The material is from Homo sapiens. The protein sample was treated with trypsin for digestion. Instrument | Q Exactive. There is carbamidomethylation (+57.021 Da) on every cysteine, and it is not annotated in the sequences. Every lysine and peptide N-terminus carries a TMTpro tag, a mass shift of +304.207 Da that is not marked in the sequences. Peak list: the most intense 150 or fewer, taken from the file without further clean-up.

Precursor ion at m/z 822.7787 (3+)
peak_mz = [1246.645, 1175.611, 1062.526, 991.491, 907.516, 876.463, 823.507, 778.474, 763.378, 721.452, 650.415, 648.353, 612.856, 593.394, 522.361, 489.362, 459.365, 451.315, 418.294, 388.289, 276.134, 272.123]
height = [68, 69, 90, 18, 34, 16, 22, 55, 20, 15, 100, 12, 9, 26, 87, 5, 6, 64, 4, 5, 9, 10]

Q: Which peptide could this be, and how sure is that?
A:
  DDIDLDALAAEIEGAGAAK, 99%

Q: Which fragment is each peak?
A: [(451.315, "y1"), (522.361, "y2"), (593.394, "y3"), (650.415, "y4"), (721.452, "y5"), (778.474, "y6"), (907.516, "y7"), (648.353, "b3"), (763.378, "b4"), (876.463, "b5"), (991.491, "b6"), (1062.526, "b7"), (1175.611, "b8"), (1246.645, "b9"), (272.123, "internal AAE")]

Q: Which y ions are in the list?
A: y1, y2, y3, y4, y5, y6 and y7.

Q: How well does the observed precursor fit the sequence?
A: Computed m/z 822.7788, giving -0.2 ppm error.

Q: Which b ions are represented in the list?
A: b3, b4, b5, b6, b7, b8 and b9.

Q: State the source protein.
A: Eukaryotic translation initiation factor 5B (EIF5B, O60841), residues 15 to 33.